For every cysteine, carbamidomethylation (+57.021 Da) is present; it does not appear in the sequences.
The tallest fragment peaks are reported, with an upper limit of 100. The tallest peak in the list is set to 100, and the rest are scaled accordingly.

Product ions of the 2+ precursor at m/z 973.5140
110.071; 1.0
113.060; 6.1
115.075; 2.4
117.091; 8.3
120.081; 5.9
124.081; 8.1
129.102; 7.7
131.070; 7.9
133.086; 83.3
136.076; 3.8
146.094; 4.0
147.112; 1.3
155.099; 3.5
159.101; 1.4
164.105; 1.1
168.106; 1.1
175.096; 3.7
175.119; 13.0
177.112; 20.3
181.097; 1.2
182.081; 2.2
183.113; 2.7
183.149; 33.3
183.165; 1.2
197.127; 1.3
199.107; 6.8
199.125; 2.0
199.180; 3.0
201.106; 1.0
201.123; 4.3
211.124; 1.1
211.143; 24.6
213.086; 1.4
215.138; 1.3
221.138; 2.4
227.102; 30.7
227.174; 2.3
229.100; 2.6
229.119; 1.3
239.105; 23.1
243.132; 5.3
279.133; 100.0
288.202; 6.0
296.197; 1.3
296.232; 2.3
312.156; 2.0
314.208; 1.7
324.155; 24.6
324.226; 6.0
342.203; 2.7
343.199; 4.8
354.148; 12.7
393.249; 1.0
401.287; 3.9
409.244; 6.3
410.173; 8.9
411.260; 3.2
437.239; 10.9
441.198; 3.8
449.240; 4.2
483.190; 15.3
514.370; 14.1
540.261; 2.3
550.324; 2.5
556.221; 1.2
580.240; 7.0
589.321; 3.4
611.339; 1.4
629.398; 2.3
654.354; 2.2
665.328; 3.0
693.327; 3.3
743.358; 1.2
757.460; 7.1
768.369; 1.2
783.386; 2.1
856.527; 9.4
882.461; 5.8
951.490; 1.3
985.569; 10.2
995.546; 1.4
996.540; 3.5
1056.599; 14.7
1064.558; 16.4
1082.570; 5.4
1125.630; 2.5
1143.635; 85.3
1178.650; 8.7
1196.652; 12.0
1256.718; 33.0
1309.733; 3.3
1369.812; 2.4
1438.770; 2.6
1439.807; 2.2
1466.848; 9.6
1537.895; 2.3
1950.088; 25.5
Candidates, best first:
- KVDPVDEVLSLLEVMPY, probability 99%
Modifications: none
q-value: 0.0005
Protein's organism: Spodoptera frugiperda
Precursor neutral mass: 1945.013 Da
Labelled peaks: [(279.133, "y2+"), (211.143, "b2-NH3+"), (1064.558, "y9+"), (410.173, "y3+"), (1178.650, "b11-NH3+"), (882.461, "b8+"), (1082.570, "b10+"), (343.199, "b3+"), (441.198, "int. PVDE"), (136.076, "Y immonium"), (589.321, "b11-H2O++"), (342.203, "int. EVL"), (182.081, "y1+"), (654.354, "b6+"), (783.386, "b7+"), (312.156, "int. VDP"), (314.208, "int. LSL"), (995.546, "b9+"), (951.490, "y8+"), (296.197, "int. LSL-H2O")]

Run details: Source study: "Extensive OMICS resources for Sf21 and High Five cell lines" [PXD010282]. Species in the dataset: Spodoptera frugiperda and Trichoplusia ni. Sample conditions: strain: Sf21; material: cells; extract: tryptic peptides, high pH reversed-phase prefractionated; method: MaxQuant Andromeda peak list, HCD FTMS. The protease used was trypsin. Multiply charged fragments may be listed at their singly charged m/z, since the data were charge-deconvoluted.